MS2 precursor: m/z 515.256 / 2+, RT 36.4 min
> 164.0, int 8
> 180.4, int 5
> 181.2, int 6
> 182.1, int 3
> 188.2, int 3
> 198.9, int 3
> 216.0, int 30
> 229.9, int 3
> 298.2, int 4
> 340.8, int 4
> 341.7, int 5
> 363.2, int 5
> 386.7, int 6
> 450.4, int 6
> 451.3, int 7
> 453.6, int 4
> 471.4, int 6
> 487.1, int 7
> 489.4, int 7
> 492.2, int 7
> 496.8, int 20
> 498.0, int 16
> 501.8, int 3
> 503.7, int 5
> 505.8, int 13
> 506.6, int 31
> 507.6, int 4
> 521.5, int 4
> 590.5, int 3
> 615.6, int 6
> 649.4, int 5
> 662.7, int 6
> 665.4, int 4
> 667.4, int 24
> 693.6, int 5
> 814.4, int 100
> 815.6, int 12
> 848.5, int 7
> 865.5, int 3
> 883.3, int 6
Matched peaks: a2 188.2, b2-NH3 198.9, b2 216.0, b3 363.2, b4 492.2, prec-H2O^2 506.6, y5-H2O 649.4, y5 667.4, y6 814.4, y6 M+1 815.6, b7-H2O 865.5, b7 883.3
Best hit: SQFEPFFK, 99%
Calculated mass: 1028.4967 Da; Bond coverage: 4 of 7; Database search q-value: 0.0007; Source protein: Flavodoxin (FXB42_03835, A0A5D0WTS9); Protein positions: 70-77; Species: Acetobacterium wieringae

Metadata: Species in the dataset: Acetobacterium wieringae and Anaerotignum neopropionicum DSM 3847. The sample: strain: Acetobacterium wieringae strain JM + Anaerotignum neopropionicum DSM 3847; material: cell pellet; treatment: carbon monoxide with 20 mM acetate; medium: basal medium with 1 mM formate, 0.1 g/L yeast extract, 20 mM acetate, CO/N2/CO2 (50:30:20) headspace; time: day 15; extract: SDS lysate, in-gel trypsin digest; fraction: gel slice 2. Enzyme: trypsin. The fragmentation method was CID, and the measurements were made on LTQ Orbitrap. Low-resolution MS/MS; allow 0.5 m/z on fragment masses.